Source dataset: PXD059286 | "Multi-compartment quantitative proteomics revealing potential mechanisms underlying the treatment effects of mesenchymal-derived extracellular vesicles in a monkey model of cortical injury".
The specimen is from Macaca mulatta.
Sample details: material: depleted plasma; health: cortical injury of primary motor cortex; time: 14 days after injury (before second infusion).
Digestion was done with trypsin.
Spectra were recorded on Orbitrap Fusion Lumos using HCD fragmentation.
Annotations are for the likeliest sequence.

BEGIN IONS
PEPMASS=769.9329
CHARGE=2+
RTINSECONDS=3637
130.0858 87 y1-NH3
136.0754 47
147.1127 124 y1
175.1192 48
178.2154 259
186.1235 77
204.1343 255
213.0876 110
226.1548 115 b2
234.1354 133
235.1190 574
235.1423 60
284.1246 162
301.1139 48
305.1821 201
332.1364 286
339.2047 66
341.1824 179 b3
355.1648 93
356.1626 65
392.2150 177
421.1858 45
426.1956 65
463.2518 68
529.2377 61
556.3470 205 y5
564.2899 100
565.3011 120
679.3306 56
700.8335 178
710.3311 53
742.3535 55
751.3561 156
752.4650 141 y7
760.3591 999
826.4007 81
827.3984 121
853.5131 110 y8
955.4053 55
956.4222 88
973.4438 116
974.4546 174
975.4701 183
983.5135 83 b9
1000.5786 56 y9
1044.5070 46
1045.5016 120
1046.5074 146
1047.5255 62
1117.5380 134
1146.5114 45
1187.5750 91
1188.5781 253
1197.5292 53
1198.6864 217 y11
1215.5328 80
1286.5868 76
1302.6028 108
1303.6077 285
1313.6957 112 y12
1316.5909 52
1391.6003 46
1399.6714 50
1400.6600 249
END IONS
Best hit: PKDPTFTPVPIQAK (0.99)
Modifications: none
Protein's organism: Macaca mulatta
Residues the ladder does not order: P1-K2, P4-T5, P8-V9, P10-A13